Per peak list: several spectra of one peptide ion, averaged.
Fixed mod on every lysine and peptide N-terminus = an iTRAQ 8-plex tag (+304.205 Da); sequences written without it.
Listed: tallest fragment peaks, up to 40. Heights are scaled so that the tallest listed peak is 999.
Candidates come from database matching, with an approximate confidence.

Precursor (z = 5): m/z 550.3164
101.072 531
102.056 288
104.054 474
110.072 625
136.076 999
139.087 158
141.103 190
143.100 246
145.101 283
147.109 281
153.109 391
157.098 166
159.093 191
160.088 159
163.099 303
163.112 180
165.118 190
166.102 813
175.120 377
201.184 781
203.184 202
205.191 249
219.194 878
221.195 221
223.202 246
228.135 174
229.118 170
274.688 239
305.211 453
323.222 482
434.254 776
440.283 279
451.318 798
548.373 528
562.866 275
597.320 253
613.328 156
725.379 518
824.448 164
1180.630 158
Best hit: EYQVQLDIAMQSGKPK [very high, 99%]
Chemical formula: C101[13C]21H203N30[15N]3O35S
Calculated monoisotopic mass: 2746.5456 Da
Intensity explained: 43%
Bond coverage: 8 of 15
Peaks accounted for: 101.072 imm(Q); 102.056 imm(E); 104.054 imm(M); 136.076 imm(Y); 274.688 y2^2; 305.211 tag ion; 434.254 b1; 451.318 y1; 548.373 y2; 562.866 y5^2; 597.320 b2; 725.379 b3; 824.448 b4; 1180.630 b7

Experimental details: Material from Escherichia coli was analysed. Fragmentation: HCD.